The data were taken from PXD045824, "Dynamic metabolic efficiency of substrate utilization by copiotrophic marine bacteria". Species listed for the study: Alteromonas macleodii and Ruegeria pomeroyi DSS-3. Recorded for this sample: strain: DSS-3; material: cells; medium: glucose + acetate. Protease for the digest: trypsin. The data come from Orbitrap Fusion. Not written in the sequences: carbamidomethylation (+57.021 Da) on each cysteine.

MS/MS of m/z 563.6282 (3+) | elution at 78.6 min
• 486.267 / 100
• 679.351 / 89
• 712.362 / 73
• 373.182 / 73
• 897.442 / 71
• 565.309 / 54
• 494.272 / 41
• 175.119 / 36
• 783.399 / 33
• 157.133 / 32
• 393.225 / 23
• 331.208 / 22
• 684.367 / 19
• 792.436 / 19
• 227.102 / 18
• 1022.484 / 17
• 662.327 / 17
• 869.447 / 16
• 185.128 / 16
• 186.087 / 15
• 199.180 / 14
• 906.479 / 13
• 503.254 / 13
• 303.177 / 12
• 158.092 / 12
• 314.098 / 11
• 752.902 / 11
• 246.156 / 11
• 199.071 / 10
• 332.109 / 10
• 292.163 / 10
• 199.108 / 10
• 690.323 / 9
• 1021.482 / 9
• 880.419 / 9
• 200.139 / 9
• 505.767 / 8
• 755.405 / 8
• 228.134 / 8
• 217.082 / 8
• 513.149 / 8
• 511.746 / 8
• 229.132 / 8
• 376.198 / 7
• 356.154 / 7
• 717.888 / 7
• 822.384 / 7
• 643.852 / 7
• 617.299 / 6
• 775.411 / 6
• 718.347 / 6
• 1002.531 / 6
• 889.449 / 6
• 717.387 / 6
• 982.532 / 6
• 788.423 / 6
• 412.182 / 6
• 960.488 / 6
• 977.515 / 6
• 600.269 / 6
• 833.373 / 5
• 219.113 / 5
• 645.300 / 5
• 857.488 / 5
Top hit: RTDLPEANLNATFAR (confident)
Modified residues: none
Monoisotopic mass: 1687.8642 Da
Explained intensity: 76%
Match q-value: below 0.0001
From protein: Protein HflC (hflC, Q5LTT2)
Location: 169-183
Protein's organism: Ruegeria pomeroyi
Residues whose order the peaks leave open: R1-D3
Peaks accounted for: 158.092 (y1-17), 175.119 (y1), 186.087 (internal-AN), 199.071 (internal-TD-18), 199.108 (internal-PE-28), 200.139 (internal-NL-28), 217.082 (internal-TD), 219.113 (internal-FA), 227.102 (internal-PE), 228.134 (internal-NL), 229.132 (y2-17), 246.156 (y2), 292.163 (b5^2+), 356.154 (b3-17), 373.182 (b3), 376.198 (y3-17), 393.225 (y3), 412.182 (internal-PEAN), 486.267 (b4), 494.272 (y4), 505.767 (b9^2+), 565.309 (y5), 662.327 (y6-17), 679.351 (y6), 684.367 (a6), 712.362 (b6), 755.405 (a7), 775.411 (y7-17), 783.399 (b7), 792.436 (y7), 869.447 (a8), 880.419 (b8-17), 889.449 (y8-17), 897.442 (b8), 906.479 (y8), 960.488 (y9-17), 977.515 (y9)